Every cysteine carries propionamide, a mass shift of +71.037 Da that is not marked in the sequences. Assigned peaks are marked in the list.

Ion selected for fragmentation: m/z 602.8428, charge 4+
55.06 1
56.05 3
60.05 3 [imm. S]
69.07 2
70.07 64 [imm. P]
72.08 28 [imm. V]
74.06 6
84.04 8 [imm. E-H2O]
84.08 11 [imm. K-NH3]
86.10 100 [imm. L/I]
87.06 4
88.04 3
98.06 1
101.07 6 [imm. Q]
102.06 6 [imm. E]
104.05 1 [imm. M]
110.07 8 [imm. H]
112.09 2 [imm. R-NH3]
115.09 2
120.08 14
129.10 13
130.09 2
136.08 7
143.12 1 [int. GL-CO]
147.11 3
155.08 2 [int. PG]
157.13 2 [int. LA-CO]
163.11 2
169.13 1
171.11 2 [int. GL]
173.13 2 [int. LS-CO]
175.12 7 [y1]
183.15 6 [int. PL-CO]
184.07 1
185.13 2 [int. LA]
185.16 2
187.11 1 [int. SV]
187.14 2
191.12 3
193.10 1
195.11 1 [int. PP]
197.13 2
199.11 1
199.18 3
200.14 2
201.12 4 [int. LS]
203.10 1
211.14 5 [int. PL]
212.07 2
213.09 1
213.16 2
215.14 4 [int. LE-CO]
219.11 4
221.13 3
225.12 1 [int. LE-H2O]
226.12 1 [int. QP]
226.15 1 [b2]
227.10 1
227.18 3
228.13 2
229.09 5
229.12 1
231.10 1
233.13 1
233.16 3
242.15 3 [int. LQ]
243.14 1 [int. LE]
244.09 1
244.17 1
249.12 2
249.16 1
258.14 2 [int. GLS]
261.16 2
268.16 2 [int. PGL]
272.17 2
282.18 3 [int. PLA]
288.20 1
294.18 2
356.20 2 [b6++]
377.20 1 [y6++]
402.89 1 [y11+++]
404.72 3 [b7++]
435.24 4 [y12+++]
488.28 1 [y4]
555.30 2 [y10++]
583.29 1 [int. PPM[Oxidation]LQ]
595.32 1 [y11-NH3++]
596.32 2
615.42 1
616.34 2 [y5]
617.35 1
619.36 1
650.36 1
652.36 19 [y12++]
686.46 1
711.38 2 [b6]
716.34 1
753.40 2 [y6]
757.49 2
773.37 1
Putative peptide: KPPM[Oxidation]LQPLALPPGLSVHQALER (prob. 90%)
Calculated mass: 2407.3410 Da
Mass error: +0.5 ppm
Cleavages seen: 10 of 21
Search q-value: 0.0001
Neutral mass: 2407.342 Da

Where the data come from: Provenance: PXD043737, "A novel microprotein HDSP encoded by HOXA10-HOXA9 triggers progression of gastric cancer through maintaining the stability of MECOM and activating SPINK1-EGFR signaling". Sampled organism(s): Homo sapiens. Digestion protease: trypsin. Instrument and fragmentation method: Q Exactive HF, HCD.